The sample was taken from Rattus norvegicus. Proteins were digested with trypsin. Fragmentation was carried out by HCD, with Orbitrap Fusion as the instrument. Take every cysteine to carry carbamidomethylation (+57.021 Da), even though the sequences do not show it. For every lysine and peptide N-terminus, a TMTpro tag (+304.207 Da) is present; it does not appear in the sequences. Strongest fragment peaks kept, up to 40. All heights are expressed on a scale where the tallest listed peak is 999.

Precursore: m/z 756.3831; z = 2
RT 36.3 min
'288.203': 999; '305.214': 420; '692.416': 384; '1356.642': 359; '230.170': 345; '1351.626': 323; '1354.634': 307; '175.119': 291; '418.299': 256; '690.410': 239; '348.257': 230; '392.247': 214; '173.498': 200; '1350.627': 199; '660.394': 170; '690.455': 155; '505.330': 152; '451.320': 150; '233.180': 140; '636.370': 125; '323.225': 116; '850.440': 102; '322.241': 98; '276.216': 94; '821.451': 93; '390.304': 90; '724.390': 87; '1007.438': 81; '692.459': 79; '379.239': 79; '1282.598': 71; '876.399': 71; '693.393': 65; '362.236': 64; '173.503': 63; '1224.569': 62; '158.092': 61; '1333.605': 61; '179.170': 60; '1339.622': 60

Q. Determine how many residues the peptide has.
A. 10 amino acid residues.

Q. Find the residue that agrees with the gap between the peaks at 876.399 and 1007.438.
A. Taking the difference yields 131.039, in agreement with methionine (M), residue mass 131.040.

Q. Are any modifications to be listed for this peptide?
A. Negative.

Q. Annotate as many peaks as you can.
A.
* 158.092 = y1-NH3+
* 175.119 = y1+
* 288.203 = y2+
* 305.214 = cleaved tag
* 392.247 = b1+
* 505.330 = b2+
* 636.370 = b3+
* 693.393 = b4+
* 821.451 = b5+
* 876.399 = y7+
* 1007.438 = y8+
* 1224.569 = b8+

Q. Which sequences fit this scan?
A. SLMGQCQDLR
Estimated probability: 99%

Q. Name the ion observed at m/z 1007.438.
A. Peak m/z 1007.438 -> y8+: the last 8 residues (MGQCQDLR), charge 1+.

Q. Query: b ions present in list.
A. b1, b2, b3, b4, b5 and b8.